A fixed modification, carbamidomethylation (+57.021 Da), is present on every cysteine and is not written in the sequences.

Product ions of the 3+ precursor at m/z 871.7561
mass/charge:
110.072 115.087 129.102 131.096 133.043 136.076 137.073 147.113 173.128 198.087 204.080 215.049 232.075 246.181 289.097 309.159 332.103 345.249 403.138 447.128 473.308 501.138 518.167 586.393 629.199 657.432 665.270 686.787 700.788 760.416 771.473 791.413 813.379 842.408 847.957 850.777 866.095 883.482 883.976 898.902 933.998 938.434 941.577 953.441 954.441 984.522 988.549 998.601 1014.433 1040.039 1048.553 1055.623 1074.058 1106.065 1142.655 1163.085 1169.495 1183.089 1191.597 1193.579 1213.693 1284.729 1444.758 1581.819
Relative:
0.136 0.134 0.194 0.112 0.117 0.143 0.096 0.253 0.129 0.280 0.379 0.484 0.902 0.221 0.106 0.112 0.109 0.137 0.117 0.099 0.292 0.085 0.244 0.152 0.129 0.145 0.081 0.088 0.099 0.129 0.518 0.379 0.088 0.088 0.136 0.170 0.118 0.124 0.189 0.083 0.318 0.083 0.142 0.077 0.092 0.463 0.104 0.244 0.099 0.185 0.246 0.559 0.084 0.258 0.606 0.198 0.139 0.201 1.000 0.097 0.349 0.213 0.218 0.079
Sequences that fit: {"ACGNDQTTALHCAASGGAVNAIQVVK": "99%"}
PTMs: only the fixed ones; Formula: C106H177N35O38S2; Theoretical neutral mass: 2612.2435 Da; Precursor mass error: +1.1 ppm; Matched intensity: 81%; Cleavages seen: 23 of 25; Precursor neutral mass: 2612.246 Da
Matched peaks: 147.113 (y1), 246.181 (y2), 345.249 (y3), 173.128 (y3^2), 473.308 (y4), 586.393 (y5), 657.432 (y6), 771.473 (y7), 941.577 (y9), 998.601 (y10), 1055.623 (y11), 1142.655 (y12), 1213.693 (y13), 1284.729 (y14), 1444.758 (y15), 1581.819 (y16), 791.413 (y16^2), 847.957 (y17^2), 883.482 (y18^2), 933.998 (y19^2), 984.522 (y20^2), 1048.553 (y21^2), 1106.065 (y22^2), 1163.085 (y23^2), 1191.597 (y24^2), 232.075 (b2), 289.097 (b3), 403.138 (b4), 518.167 (b5), 1169.495 (b11), 665.270 (b12^2), 700.788 (b13^2), 1014.433 (b21^2), 129.102 (y1-H2O), 1040.039 (y21-NH3^2), 1183.089 (y24-NH3^2), 501.138 (b5-NH3), 629.199 (b6-NH3), 204.080 (a2), 332.103 (internal CGN), 447.128 (internal CGND), 110.072 (imm(H)), 133.043 (imm(C(cam))), 883.976 (y18^2 13C)

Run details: Organism: Arabidopsis thaliana. Experimental condition: material: aerial parts; treatment: wind 4 m/s for 5 min; genotype: MKK1-TurboID transgenic. MS instrument: Orbitrap Fusion Lumos.